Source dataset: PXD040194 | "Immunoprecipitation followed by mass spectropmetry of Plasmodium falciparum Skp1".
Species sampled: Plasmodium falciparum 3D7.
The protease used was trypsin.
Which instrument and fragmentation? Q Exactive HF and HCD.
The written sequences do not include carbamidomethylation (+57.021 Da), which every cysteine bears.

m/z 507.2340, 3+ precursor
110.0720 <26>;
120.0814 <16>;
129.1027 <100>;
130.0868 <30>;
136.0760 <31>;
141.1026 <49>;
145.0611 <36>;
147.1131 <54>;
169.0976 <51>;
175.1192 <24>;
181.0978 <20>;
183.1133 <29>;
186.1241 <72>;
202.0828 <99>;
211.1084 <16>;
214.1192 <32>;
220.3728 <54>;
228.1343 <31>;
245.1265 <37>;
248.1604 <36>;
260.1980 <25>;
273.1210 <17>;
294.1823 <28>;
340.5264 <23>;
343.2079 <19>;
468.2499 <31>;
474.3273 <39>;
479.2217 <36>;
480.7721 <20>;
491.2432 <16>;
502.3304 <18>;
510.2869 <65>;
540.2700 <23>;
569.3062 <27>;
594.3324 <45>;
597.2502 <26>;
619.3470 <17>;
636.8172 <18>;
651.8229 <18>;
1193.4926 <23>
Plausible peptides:
1. INVDDDNDKNETK, probability 99%
Modified residues: none
Monoisotopic mass: 1518.6798 Da
Precursor error: +0.2 ppm
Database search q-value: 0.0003
Protein match: Ras-related protein Rab-11A (PF3D7_1320600, Q76NM4)
Location: 198-210
Species: Plasmodium falciparum
Order not fixed by the main ion series: I1-N2, D4-D8, N10-E11
Assigned peaks: 129.1027 y1-H2O, 130.0868 y1-NH3, 147.1131 y1, 211.1084 b2-NH3, 228.1343 b2, 248.1604 y2, 491.2432 y4, 597.2502 y10^2, 619.3470 y5, 1193.4926 y10